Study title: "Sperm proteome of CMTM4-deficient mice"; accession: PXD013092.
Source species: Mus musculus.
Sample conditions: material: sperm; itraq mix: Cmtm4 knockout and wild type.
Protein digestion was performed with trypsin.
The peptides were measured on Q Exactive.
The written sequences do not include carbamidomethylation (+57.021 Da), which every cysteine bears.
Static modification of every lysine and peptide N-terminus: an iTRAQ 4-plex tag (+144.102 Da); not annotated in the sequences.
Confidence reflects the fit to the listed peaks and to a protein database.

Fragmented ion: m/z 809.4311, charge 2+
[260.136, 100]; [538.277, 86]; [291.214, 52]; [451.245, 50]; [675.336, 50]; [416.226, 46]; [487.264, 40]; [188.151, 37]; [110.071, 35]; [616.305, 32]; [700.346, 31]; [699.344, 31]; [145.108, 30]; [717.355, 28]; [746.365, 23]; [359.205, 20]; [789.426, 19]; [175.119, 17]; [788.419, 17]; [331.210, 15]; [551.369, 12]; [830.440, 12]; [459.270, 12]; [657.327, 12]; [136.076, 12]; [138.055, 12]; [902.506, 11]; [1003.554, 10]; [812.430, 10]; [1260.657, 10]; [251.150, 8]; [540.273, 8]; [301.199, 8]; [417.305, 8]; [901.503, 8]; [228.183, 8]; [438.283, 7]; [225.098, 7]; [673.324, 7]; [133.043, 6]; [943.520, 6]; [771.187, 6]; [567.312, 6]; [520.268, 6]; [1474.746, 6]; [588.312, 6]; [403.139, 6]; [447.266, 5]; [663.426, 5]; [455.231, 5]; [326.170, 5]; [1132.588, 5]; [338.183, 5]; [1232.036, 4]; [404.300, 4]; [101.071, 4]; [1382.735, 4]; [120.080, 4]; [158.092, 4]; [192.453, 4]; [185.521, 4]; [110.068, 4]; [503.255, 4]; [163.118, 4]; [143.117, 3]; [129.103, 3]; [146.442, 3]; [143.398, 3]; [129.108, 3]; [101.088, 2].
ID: DVGAETLLHSCK (near certain)
PTMs: only the fixed ones
Monoisotopic mass: 1616.8436 Da
Error: +2.5 ppm
Matched intensity: 68%
Protein: Cytosolic non-specific dipeptidase (Cndp2, Q9D1A2)
Order not shown by the fragments: none
Ions assigned: immonium H = 110.071, immonium C(cam) = 133.043, tag ion = 145.108, internal HS = 225.098, internal LH = 251.150, b1 = 260.136, y1 = 291.214, a2 = 331.210, internal LHS = 338.183, b2 = 359.205, b3 = 416.226, y2 = 451.245, a4 = 459.270, b4 = 487.264, y3-H2O = 520.268, y3 = 538.277, a5 = 588.312, b5 = 616.305, y4-H2O = 657.327, y4 = 675.336, b6-H2O = 699.344, b6 = 717.355, y5 = 788.419, b7-H2O = 812.430, b7 = 830.440, y6 = 901.503, b8 = 943.520